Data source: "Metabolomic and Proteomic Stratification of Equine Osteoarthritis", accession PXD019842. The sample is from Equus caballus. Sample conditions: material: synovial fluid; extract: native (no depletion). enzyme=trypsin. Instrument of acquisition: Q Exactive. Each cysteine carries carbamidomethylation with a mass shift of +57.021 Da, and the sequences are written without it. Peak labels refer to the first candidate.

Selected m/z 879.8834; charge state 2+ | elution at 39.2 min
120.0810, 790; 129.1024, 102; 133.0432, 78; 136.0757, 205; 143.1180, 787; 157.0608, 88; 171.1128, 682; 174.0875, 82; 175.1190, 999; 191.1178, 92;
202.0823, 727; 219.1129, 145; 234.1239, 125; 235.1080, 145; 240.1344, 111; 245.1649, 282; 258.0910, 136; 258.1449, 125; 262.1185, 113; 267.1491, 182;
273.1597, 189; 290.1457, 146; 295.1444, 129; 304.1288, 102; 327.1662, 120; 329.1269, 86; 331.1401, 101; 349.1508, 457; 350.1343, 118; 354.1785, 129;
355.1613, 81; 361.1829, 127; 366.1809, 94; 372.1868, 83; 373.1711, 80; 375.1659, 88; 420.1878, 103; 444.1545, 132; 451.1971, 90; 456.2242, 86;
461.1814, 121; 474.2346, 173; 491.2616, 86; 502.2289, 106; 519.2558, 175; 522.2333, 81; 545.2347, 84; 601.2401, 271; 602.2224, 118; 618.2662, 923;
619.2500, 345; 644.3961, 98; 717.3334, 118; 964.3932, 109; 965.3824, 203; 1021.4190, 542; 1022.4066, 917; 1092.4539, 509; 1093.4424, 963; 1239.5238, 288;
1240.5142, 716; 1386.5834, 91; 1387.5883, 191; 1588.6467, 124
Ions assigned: no assignments
Candidate: no confident match
Precursor neutral mass: 1757.752 Da